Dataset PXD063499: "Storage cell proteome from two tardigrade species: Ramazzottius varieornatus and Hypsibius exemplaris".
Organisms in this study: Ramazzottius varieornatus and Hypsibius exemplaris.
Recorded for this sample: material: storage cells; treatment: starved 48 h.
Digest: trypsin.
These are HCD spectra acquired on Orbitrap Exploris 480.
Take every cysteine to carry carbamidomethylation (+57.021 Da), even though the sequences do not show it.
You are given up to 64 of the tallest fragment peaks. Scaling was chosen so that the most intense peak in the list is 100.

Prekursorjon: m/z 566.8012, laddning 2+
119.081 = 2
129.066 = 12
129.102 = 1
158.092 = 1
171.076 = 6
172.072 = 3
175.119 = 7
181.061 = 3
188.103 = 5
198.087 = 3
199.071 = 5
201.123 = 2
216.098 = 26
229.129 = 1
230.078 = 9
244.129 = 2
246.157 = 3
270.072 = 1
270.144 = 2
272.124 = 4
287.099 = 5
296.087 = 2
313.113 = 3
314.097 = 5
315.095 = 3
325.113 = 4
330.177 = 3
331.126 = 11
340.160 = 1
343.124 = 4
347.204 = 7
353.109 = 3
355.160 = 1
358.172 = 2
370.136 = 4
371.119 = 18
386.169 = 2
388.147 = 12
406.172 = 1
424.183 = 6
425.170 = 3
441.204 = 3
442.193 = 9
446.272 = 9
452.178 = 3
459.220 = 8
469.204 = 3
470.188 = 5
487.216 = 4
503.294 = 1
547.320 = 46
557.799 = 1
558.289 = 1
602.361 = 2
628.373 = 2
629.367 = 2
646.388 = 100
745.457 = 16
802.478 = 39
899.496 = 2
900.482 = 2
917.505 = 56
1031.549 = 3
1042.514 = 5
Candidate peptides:
1. TNDGVVTVTAR (very high, 99%)
Chemical formula: C46H81N15O18 | Theoretical neutral mass: 1131.5884 Da | Precursor error: -0.5 ppm | Share of listed intensity explained: 84% | Bond coverage: 10 of 10 | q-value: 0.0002 | Protein match: HSP20-1 (RvY_01018-1, A0A1D1UF75) | Protein positions: 110-120 | Residues the ladder does not order: none
Marked peaks:
158.092	y1-NH3
175.119	y1
188.103	a2
198.087	b2-H2O
199.071	b2-NH3
201.123	int. VT
216.098	b2
229.129	y2-NH3
230.078	int. ND
246.157	y2
272.124	int. DGV
287.099	int. NDG
313.113	b3-H2O
314.097	b3-NH3
330.177	y3-NH3
331.126	b3
347.204	y3
370.136	b4-H2O
371.119	b4-NH3
386.169	int. NDGV
388.147	b4
446.272	y4
459.220	a5
469.204	b5-H2O
470.188	b5-NH3
487.216	b5
547.320	y5
557.799	prec-H2O^2
558.289	prec-NH3^2
628.373	y6-H2O
629.367	y6-NH3
646.388	y6
745.457	y7
802.478	y8
899.496	y9-H2O
900.482	y9-NH3
917.505	y9
1031.549	y10